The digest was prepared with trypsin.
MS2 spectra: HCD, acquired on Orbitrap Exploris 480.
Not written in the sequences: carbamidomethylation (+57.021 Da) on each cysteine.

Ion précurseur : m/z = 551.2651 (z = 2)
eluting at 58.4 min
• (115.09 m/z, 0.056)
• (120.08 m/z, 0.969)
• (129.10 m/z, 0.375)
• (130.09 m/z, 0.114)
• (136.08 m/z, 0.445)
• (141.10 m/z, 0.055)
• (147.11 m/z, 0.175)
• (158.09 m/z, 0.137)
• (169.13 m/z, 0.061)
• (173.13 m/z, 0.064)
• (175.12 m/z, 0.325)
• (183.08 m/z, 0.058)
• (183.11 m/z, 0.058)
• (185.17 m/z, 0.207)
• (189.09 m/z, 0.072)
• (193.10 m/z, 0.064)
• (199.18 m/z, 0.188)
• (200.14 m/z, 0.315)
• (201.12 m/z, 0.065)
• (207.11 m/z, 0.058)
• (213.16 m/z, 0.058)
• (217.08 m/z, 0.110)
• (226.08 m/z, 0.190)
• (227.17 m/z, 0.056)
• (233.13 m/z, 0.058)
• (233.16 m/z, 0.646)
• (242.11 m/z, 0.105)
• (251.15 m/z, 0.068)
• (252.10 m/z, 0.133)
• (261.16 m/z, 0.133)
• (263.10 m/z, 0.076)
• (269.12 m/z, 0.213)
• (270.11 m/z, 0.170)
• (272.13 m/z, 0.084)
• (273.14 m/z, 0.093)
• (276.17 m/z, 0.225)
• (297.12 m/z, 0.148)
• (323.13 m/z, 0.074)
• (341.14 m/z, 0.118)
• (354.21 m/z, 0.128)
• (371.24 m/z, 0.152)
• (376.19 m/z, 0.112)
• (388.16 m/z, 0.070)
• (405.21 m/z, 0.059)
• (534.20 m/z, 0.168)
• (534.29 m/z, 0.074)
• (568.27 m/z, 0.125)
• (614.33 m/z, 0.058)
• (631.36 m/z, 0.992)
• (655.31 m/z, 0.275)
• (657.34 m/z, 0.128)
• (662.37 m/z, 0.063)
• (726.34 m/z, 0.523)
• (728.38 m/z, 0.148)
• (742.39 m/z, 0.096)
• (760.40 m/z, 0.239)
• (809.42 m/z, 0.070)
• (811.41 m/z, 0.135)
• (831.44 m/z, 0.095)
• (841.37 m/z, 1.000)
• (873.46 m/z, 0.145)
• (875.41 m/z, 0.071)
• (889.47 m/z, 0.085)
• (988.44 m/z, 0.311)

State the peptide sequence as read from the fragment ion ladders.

A precursor at m/z 551.2651 with charge 2+ means a neutral mass of 1100.516 Da.

From a start of water plus a proton (19.018), the y ions read from the C-terminal end:
y1 175.12: +156.10 = R
y2 276.17: +101.05 = T
y3 405.21: +129.04 = E
y4 568.27: +163.06 = Y
y5 655.31: +87.04 = S
y6 726.34: +71.03 = A
y7 841.37: +115.03 = D
y8 988.44: +147.07 = F
Intact peptide (MH+) less the final y ion: 113.08 = L/I

LFDASYETR matches; calculated mass 1100.514 Da. Note that the steps do not separate L from I.

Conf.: 0.99
Fragment annotation: {"y7": 841.37, "Imm-F": 120.08, "a2": 233.16, "y6": 726.34, "Imm-Y": 136.08, "y1": 175.12, "y8": 988.44, "y5": 655.31, "y2": 276.17, "y1-NH3": 158.09, "y4": 568.27, "b3": 376.19, "internal FD": 263.10, "y3": 405.21}